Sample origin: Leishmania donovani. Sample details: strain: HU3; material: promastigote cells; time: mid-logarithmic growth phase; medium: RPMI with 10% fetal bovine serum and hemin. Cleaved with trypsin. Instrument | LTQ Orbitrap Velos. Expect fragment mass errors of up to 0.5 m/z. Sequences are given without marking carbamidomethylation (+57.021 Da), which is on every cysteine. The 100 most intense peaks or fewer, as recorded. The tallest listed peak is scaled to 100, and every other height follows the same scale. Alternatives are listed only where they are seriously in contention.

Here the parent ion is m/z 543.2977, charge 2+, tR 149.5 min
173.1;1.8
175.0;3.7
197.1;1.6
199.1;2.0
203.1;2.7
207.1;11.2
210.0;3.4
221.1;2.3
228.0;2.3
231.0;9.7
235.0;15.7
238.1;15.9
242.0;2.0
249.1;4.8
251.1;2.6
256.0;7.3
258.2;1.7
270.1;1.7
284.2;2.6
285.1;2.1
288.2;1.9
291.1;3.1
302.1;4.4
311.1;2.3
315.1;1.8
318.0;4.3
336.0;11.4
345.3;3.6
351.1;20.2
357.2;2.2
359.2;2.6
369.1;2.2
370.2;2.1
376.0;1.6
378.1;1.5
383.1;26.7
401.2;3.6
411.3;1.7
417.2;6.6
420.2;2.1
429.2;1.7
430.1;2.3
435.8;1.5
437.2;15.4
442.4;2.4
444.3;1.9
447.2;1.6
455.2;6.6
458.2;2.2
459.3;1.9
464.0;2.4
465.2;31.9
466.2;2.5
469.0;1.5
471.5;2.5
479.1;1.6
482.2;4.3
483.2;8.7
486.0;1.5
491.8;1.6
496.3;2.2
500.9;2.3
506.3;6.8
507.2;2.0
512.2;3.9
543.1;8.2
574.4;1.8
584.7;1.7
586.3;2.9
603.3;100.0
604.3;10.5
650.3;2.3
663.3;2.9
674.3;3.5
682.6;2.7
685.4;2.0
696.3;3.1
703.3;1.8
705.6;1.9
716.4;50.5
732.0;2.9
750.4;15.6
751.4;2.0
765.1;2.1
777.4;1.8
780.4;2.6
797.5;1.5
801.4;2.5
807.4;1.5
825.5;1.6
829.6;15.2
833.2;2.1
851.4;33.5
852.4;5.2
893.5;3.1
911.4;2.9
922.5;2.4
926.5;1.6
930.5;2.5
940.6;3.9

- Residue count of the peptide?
  The peptide is 9 residues long.

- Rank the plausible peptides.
  YATFPFAIR 99%

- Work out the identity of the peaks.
  175.0 y1
359.2 y3
506.3 y4
603.3 y5
750.4 y6
851.4 y7
922.5 y8
235.0 b2
336.0 b3
483.2 b4
911.4 b8
586.3 y5-NH3
318.0 b3-H2O
465.2 b4-H2O
780.4 b7-H2O
893.5 b8-H2O
207.1 a2
455.2 a4
466.2 b4-H2O isotope
507.2 y4 isotope
604.3 y5 isotope
751.4 y6 isotope
852.4 y7 isotope

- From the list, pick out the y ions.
  y1, y3, y4, y5, y6, y7 and y8.